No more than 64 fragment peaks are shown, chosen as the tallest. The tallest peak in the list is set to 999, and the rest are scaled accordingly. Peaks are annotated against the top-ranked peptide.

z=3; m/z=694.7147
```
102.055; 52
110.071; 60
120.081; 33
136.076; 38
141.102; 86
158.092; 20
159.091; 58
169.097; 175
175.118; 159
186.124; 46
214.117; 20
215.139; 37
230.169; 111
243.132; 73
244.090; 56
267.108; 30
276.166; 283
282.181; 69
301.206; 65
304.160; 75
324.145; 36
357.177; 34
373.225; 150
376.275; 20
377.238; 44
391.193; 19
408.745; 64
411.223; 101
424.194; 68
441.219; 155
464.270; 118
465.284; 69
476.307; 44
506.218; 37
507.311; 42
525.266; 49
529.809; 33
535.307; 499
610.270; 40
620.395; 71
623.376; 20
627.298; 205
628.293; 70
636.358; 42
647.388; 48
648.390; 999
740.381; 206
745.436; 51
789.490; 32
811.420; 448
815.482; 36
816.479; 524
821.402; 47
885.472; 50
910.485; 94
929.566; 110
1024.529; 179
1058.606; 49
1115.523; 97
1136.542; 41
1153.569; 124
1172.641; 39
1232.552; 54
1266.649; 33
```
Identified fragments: imm. E 102.055; imm. H 110.071; imm. Y 136.076; int(PA-28) 141.102; y1-17 158.092; imm. W 159.091; int(PA) 169.097; y1 175.118; int(NV-28) 186.124; int(NV) 214.117; int(LE-28) 215.139; tag ion 230.169; int(LE) 243.132; int(EN) 244.090; int(HE) 267.108; int(ALP) 282.181; b1 301.206; y2 304.160; int(WH) 324.145; int(LEN) 357.177; int(PALE) 411.223; y3-17 424.194; y3 441.219; b2 464.270; a3 507.311; int(PALEN) 525.266; b3 535.307; y4-17 610.270; a4 620.395; y4 627.298; b4 648.390; y5 740.381; b5 745.436; y6 811.420; b6 816.479; y7 910.485; b7 929.566; y8 1024.529; b8 1058.606; y9-17 1136.542; y9 1153.569; b9 1172.641; y10 1266.649
First choice: (+229.16)-AYALPALENVALWHER, confident, 99%
Mods: a TMT 6/10/11-plex tag on the N-terminus | Precursor error: -1.8 ppm | Explained intensity: 81% | Bond coverage: 15 of 15 | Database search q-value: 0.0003

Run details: The sample was sourced from Qipengyuania flava. The study asks how the cold-seep bacterium Erythrobacter flavus 21-3, which lacks the Sox complex, oxidises thiosulfate and makes zero-valent sulfur. TMT proteomics compared cells grown in 2216E medium with or without 40 mM thiosulfate, harvested at 18 h and 36 h, in three biological replicates. Candidate genes were then tested with knockout mutants. The sample: strain: 21-3; genome: CP032228; material: cells; genotype: wild type; medium: 2216E marine broth in artificial seawater. Protein digestion was performed with trypsin. Mass spectrometer Q Exactive Plus, fragmentation HCD.